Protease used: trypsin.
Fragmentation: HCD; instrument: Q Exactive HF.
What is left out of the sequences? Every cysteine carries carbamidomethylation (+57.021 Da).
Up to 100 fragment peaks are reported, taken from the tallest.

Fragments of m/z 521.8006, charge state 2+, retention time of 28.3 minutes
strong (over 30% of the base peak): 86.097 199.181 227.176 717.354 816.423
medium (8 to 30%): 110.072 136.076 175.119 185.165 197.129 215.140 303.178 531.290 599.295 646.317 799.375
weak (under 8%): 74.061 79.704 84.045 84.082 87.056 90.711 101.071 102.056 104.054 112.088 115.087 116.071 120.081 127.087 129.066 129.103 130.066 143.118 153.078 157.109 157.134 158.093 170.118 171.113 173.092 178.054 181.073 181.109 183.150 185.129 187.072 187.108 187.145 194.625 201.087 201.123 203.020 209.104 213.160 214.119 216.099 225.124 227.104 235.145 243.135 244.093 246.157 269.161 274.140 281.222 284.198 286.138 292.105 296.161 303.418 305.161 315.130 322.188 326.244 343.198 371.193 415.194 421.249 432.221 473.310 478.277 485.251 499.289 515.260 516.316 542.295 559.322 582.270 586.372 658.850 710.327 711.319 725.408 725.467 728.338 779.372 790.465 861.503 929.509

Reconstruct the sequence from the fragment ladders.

The precursor sits at m/z 521.8006 with charge 2+, so the neutral mass is 1041.587 Da.

y series read C-terminus first; origin at water plus a proton (19.018):
y1 175.119: +156.101 = R
y2 246.157: +71.038 = A
y3 303.178: +57.021 = G
y4 432.221: +129.043 = E
y5 531.290: +99.069 = V
y6 646.317: +115.027 = D
y7 717.354: +71.037 = A
y8 816.423: +99.069 = V
y9 929.509: +113.086 = L/I
The whole peptide (MH+) lies 113.08 above the last y ion, matching L/I

Here is the b series, read from the N-terminus and starting from a proton (1.007):
b2 227.176: +226.169 = possibly L/I + L/I
b3 326.244: +99.068 = V

The assignment is LLVADVEGAR, and calculation gives its mass as 1041.582 Da. The masses do not tell L from I, so that choice is not read from the ladders.

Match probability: 99%
Fragment annotation: Imm-L/I at 86.10 | a2 at 199.18 | b2 at 227.18 | y8 at 816.42 | y7 at 717.35 | y5 at 531.29 | y1 at 175.12 | y6 at 646.32 | y3 at 303.18 | int LV-CO at 185.17 | Imm-E at 102.06 | y4 at 432.22 | int VA-CO at 143.12 | int VA at 171.11 | Imm-E-H2O at 84.05 | int GA at 129.07 | b3 at 326.24 | int VAD at 286.14 | y9 at 929.51 | int LV at 213.16 | y1-NH3 at 158.09 | Imm-R-NH3 at 112.09 | int GA-CO at 101.07 | y2 at 246.16 | y4-NH3 at 415.19 | int LVA at 284.20 | y1-H2O at 157.11 | int AD at 187.07